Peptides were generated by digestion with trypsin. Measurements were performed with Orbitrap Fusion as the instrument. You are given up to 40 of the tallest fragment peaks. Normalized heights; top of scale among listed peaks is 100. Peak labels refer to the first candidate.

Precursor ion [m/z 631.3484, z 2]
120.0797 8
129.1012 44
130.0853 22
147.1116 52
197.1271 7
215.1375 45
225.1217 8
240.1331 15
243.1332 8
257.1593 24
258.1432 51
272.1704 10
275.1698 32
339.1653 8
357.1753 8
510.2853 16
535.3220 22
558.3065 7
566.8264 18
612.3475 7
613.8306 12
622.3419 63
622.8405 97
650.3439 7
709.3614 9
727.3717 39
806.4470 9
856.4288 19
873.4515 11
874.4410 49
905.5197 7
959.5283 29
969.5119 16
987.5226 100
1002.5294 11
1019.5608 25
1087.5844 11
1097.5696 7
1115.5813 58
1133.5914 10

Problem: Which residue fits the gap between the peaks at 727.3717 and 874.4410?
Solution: Gap: 147.0693 | Match: phenylalanine (F) | Residue mass: 147.0684

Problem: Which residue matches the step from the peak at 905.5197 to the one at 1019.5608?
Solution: A difference of 114.0411 is observed; it matches asparagine (N), residue mass 114.0429.

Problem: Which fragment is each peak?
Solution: y1 at 147.11, y2 at 275.17, y4 at 535.32, y5 at 650.34, y6 at 806.45, y7 at 905.52, y8 at 1019.56, y8²⁺ at 510.29, y9²⁺ at 566.83, b2 at 243.13, b3 at 357.18, b5 at 612.35, b6 at 727.37, b7 at 874.44, b8 at 987.52, b9 at 1115.58, y1-H2O at 129.10, y1-NH3 at 130.09, y2-H2O at 257.16, y2-NH3 at 258.14, y8-NH3 at 1002.53, b2-H2O at 225.12, b3-H2O at 339.17, b6-H2O at 709.36, b7-H2O at 856.43, b8-H2O at 969.51, b9-H2O at 1097.57, a2 at 215.14, a8 at 959.53, a9 at 1087.58, p-H2O²⁺ at 622.34, p-NH3²⁺ at 622.84, imm(F) at 120.08

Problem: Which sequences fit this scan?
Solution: EINVRDFIQK
Assignment confidence: 0.99
Lower-ranked matches: n/a

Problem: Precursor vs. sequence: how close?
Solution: Calculated m/z: 631.3486; error: -0.3 ppm.

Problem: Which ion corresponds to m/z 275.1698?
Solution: At m/z 275.1698: y2, corresponding to the last 2 residues (QK), charge 1+.